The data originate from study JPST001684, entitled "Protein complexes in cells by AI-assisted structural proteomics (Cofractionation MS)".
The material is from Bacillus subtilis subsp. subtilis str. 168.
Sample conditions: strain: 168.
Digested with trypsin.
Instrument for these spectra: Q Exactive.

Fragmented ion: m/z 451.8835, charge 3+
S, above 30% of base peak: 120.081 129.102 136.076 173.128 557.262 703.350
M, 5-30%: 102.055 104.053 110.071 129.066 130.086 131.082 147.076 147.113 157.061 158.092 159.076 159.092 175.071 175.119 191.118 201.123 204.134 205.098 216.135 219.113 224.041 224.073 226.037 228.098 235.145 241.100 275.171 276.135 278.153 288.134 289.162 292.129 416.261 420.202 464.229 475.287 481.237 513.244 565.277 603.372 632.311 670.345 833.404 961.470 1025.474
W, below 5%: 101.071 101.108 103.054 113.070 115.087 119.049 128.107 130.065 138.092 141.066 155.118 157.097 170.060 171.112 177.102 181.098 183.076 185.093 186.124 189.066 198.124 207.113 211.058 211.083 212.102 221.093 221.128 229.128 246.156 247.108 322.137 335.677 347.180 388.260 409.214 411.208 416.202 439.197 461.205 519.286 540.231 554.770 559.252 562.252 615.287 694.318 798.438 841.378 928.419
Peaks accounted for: y1+ at 175.119, y3+ at 289.162, y4+ at 420.202, y5+ at 557.262, y6+ at 670.345, y6++ at 335.677, y7+ at 833.404, y9+ at 961.470, y9++ at 481.237, y10++ at 554.770, b2+ at 175.071, y1-NH3+ at 158.092, y5-NH3+ at 540.231, b2-H2O+ at 157.061, b3-H2O+ at 228.098, a2+ at 147.076, internal-AFG at 276.135, internal-GAY at 292.129, internal-FGAY at 439.197, immonium M at 104.053, immonium H at 110.071, immonium F at 120.081, immonium Y at 136.076
Top candidate: SSAFGAYLHMGGR [0.99]
PTMs: none
Cleavages seen: 9 of 12
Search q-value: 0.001
Organism: Bacillus subtilis
Observed mass: 1352.629 Da
Residues whose order the peaks leave open: G5-A6